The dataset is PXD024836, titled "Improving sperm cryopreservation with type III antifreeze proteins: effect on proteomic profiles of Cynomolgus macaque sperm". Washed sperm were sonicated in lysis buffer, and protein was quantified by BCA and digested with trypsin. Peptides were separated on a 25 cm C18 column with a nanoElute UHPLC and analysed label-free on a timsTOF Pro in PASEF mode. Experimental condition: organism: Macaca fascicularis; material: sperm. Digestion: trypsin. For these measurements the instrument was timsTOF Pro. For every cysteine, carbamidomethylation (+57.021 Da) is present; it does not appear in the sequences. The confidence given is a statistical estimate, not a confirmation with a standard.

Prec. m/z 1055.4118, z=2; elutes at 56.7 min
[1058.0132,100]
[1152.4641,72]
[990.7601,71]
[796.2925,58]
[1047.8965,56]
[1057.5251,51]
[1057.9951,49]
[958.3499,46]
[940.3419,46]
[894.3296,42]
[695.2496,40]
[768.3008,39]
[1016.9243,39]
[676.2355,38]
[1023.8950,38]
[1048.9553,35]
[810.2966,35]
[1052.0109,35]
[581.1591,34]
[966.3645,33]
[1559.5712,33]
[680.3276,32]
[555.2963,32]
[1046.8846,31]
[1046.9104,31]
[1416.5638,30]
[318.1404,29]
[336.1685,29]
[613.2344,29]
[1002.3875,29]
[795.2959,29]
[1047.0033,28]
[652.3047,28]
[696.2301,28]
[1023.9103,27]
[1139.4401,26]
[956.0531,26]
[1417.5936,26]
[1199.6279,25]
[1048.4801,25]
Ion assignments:
652.3047	y5+
1152.4641	y9+
1416.5638	y11+ +TY
581.1591	b5+
795.2959	b7+ +IT
958.3499	b8+ +Y
1559.5712	b13+
676.2355	b6-H2O+
940.3419	b8-H2O+
1046.8846	prec-NH3++
Proposed peptide: CGTDM(+15.99)ITYPNECTLCMK
Estimated confidence: 90%
PTMs: oxidation on M5; Elemental formula: C84H136N22O31S5; Calculated monoisotopic mass: 2108.8345 Da; Explained intensity: 25%; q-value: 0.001; Order taken from the database: C1-M5, P9-C12, L14-K17